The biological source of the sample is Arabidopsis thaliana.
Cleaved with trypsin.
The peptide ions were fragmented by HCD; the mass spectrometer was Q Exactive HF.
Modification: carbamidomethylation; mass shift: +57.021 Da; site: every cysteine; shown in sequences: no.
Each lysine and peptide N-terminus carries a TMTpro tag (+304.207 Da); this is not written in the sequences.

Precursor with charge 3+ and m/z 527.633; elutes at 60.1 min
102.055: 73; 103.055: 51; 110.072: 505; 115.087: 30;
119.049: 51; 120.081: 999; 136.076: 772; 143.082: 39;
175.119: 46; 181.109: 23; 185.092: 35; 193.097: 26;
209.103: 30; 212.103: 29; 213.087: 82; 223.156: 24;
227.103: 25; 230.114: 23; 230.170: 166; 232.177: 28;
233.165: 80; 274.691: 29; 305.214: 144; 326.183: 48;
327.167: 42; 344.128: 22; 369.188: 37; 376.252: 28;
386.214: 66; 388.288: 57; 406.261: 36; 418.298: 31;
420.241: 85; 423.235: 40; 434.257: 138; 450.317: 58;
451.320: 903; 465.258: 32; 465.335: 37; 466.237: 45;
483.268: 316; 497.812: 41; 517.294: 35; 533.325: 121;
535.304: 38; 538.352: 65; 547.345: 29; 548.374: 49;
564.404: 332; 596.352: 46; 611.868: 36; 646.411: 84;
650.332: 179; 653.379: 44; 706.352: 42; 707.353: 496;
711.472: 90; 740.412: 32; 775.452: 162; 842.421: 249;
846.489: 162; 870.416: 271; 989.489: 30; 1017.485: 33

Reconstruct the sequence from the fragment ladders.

The neutral mass of the precursor (m/z 527.633, 3+) is 1579.877 Da.

From a start of water plus a proton (19.018), the y ions read from the C-terminal end:
y1 451.320: +432.302 = K(+304.21)
y2 564.404: +113.084 = L/I
y3 711.472: +147.068 = F
From the final y ion to the full peptide (MH+): 869.41 = a stretch that the mass alone does not identify

From a start of one proton (1.007), the b ions read from the N-terminal end:
b1 434.257: +433.250 = E with the terminal +304.21
b2 535.304: +101.047 = T
b3 650.332: +115.028 = D
b4 707.353: +57.021 = G
b5 870.416: +163.063 = Y
b6 1017.485: +147.069 = F
From the last b ion up to MH+ less water: 545.39 = a gap that could be K(+304.21) + L/I

ETDGYFIK, calculated mass 1579.874 Da, is the peptide that was matched. Caveat: nothing in these steps tells L from I.

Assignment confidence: 0.99
Identified fragments:
- 451.320: y1
- 564.404: y2
- 711.472: y3
- 434.257: b1
- 535.304: b2
- 650.332: b3
- 707.353: b4
- 870.416: b5
- 1017.485: b6
- 517.294: b2-H2O
- 406.261: a1
- 842.421: a5
- 989.489: a6
- 102.055: E immonium
- 120.081: F immonium
- 136.076: Y immonium
- 305.214: intact tag